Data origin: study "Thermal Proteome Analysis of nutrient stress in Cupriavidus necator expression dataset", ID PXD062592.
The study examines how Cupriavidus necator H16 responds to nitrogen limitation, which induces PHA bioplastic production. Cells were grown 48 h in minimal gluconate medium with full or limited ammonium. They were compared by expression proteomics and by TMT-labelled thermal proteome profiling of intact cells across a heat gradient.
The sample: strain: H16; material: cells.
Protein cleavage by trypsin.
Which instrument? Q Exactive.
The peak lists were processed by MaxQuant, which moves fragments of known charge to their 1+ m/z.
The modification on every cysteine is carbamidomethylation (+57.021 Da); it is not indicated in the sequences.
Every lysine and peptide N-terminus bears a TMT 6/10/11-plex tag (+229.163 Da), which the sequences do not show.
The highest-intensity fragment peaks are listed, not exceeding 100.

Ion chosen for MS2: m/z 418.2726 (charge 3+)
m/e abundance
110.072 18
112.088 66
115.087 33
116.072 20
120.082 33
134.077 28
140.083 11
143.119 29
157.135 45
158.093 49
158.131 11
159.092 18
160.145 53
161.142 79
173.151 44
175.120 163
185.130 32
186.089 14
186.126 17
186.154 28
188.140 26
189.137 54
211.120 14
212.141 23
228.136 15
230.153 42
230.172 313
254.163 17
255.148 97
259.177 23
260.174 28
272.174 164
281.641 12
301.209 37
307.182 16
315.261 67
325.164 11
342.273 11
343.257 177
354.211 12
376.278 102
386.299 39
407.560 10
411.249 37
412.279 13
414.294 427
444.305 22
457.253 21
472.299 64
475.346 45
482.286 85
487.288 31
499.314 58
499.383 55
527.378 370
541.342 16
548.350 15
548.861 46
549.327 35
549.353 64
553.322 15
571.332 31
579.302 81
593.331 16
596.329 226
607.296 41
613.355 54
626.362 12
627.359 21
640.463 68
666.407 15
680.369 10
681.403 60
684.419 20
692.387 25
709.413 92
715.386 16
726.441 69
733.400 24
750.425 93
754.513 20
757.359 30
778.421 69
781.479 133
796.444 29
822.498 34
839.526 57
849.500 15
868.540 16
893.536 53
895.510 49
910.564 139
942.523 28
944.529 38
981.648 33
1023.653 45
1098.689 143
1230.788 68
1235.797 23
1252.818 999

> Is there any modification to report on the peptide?
Nope.

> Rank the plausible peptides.
LALLNARPR
Probability correct: 99%

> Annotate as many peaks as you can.
y1	175.120
y2	272.174
y4	499.314
y5	613.355
y5²⁺	307.182
y6	726.441
y7	839.526
y8	910.564
b1	343.257
b2	414.294
b3	527.378
b4	640.463
b5	754.513
b7	981.648
y1-NH3	158.093
y2-H2O	254.163
y2-NH3	255.148
y3-NH3	411.249
y4-NH3	482.286
y5-NH3	596.329
y6-NH3	709.413
y7-NH3	822.498
y8-NH3	893.536
a1	315.261
a2	386.299
a3	499.383
precursor	1252.818
internal-AL-CO	157.135
internal-AL	185.130
internal-NA	186.089
internal-LN	228.136
R-NH3 immonium	112.088
whole tag	230.172

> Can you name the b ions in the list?
b1, b2, b3, b4, b5 and b7.

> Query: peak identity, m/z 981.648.
m/z 981.648 is due to b7, that is, the first 7 residues (LALLNAR), charge 1+.

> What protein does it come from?
DNA mismatch repair protein MutS (mutS, Q0KCC0), residues 368 to 376.

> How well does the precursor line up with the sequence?
Compared with the calculated m/z (418.2732), the error amounts to -1.5 ppm.